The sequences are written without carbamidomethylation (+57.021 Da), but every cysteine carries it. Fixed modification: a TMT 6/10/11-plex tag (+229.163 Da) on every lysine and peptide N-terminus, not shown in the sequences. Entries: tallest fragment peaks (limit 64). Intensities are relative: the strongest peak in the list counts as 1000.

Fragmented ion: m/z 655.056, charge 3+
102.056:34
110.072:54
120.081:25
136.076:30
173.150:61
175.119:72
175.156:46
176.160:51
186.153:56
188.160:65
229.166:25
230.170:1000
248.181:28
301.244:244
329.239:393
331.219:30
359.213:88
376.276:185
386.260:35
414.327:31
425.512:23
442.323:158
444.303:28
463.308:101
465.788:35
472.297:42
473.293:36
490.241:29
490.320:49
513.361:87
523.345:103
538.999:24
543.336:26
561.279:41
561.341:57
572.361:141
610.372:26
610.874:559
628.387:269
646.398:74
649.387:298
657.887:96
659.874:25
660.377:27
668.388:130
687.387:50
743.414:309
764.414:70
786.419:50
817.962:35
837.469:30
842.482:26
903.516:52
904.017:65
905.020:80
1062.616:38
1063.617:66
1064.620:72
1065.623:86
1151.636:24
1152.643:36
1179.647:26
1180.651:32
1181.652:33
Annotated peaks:
y1 +K 376.276
y2 +S 463.308
y3 +W 649.387
y4 +D 764.414
y5++ +K 561.341
y6++ +V 610.874
y7++ +N(deam) 668.388
y10++ +IAD 817.962
b1 +V 329.239
b2 +I 442.323
b3 +A 513.361
b4 +D 628.387
b5 +N(deam) 743.414
b6 +V 842.482
b8++ +KD 657.887
y7-NH3++ 659.874
b4-H2O 610.372
a1 301.244
a2 414.327
KD internal 473.293
N(deam)VK internal 572.361
DN(deam)VK internal 687.387
intact tag 230.170
y7-NH3++ isotope 660.377
Plausible peptides:
1. VIADN(deam)VKDWSK, almost certain
PTMs: deamidation on N5
Calculated mass: 1962.1395 Da
Intensity explained: 70%
Backbone bonds with an ion: 10 of 10
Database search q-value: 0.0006
Source protein: Triosephosphate isomerase (Tpi1, P17751)
Residues: 150-160
Protein's organism: Mus musculus

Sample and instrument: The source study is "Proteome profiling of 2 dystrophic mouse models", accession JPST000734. The sample was taken from Mus musculus. The sample: strain: C57BL/6 background; material: tibialis anterior muscle; health: mixed: healthy and Duchenne muscular dystrophy models; time: 16 weeks of age; multiplexed genotypes: wild type, mdx, mdx52 (3 mice each); fraction: IEF fraction 36. The peptides result from digestion with trypsin. Which instrument and fragmentation? Q Exactive and HCD.